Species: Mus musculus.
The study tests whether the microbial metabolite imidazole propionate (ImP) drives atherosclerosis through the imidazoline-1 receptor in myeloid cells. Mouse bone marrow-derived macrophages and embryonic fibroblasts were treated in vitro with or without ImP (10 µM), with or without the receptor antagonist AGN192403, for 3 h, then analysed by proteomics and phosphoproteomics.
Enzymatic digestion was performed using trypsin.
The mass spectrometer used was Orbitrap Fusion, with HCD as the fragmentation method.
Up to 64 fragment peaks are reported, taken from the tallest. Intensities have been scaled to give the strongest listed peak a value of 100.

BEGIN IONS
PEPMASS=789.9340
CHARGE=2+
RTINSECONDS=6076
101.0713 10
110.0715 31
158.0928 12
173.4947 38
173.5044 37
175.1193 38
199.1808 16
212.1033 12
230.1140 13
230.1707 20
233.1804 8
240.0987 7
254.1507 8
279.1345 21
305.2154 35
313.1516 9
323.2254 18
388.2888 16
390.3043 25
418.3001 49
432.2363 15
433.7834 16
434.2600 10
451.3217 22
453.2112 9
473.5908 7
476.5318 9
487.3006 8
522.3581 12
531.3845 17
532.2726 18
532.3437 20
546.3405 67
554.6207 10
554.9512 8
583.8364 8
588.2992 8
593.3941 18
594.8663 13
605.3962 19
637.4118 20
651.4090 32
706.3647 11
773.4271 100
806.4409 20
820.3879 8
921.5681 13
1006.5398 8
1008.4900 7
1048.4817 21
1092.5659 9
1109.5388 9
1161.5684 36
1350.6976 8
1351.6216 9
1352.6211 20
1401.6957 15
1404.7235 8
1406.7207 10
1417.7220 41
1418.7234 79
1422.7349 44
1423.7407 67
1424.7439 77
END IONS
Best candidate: (tmtpro)-IIC(cam)DGAASIQAR
Confidence: 0.90
Mods: a TMTpro tag on the N-terminus and carbamidomethylation on C3 | Mass error: +0.9 ppm | Share of listed intensity explained: 29% | Bonds covered: 5 of 11 | Protein match: Interferon-related developmental regulator 1 (Ifrd1, P19182) | Location: 174-185 | Observed mass: 1577.853 Da | Order not shown by the fragments: C3-D4, G5-S8, I9-A11
Identified fragments: immonium Q (101.0713), y1-NH3+ (158.0928), y1+ (175.1193), int. AAS-H2O (212.1033), int. AAS (230.1140), whole tag (305.2154), a1+ (390.3043), b1+ (418.3001), y4+ (487.3006), b2+ (531.3845), y8+ (773.4271), b4+ (806.4409), y10+ (1048.4817), b8+ (1092.5659), y11+ (1161.5684)